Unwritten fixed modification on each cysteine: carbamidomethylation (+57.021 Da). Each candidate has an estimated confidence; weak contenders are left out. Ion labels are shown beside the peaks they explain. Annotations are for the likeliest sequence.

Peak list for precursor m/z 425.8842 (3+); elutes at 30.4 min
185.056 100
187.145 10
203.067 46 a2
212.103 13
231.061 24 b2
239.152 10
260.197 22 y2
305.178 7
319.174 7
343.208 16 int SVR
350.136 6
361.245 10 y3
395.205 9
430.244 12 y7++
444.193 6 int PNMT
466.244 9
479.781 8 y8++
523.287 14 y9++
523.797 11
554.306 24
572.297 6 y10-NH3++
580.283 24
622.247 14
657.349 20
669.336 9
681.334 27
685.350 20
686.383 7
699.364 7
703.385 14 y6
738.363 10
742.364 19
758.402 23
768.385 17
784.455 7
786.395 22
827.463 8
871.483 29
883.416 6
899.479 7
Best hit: DDSVRPNMTLK
Reliability: 0.99
PTMs: none; Calculated mass: 1274.6289 Da; Matched intensity: 27%; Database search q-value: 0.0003; Stretches of unproven order: P6-M8, L10-K11

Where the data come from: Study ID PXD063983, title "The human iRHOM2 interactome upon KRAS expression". Taxon: Homo sapiens. Experimental condition: material: cells (anti-HA immunoprecipitate); genotype: empty vector; treatment: KRAS G12V expression; medium: DMEM high glucose with 10% FBS; extract: anti-HA pull-down, on-bead tryptic digest. The digest was prepared with trypsin. Which instrument and fragmentation? Q Exactive and HCD.